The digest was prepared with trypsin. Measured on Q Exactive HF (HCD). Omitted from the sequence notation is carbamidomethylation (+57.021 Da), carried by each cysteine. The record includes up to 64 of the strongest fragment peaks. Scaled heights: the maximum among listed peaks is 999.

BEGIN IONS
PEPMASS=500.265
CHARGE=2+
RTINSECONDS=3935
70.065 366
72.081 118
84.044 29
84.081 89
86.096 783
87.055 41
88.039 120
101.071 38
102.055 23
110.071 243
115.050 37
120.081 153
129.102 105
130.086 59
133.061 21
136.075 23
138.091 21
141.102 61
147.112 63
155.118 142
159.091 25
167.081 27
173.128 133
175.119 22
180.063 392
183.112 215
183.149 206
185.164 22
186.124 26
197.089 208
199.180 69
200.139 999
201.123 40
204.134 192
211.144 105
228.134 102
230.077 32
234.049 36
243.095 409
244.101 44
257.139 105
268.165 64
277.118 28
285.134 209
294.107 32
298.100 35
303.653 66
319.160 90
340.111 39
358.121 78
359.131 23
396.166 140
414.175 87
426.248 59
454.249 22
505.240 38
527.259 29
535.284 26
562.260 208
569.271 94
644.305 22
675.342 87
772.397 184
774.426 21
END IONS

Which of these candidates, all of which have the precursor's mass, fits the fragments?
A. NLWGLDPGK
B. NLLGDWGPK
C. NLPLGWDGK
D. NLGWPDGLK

C - NLPLGWDGK.

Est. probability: 99%
Explained peaks:
m/z 70.065: imm P
m/z 84.081: imm K-17
m/z 86.096: imm L/I
m/z 87.055: a1
m/z 88.039: imm D
m/z 129.102: y1-18
m/z 130.086: y1-17
m/z 147.112: y1
m/z 159.091: imm W
m/z 183.149: int LP-28
m/z 186.124: y2-18
m/z 200.139: a2
m/z 204.134: y2
m/z 211.144: int LP
m/z 228.134: b2
m/z 268.165: int PLG
m/z 319.160: y3
m/z 359.131: int GWD
m/z 505.240: y4
m/z 562.260: y5
m/z 569.271: int PLGWD
m/z 675.342: y6
m/z 772.397: y7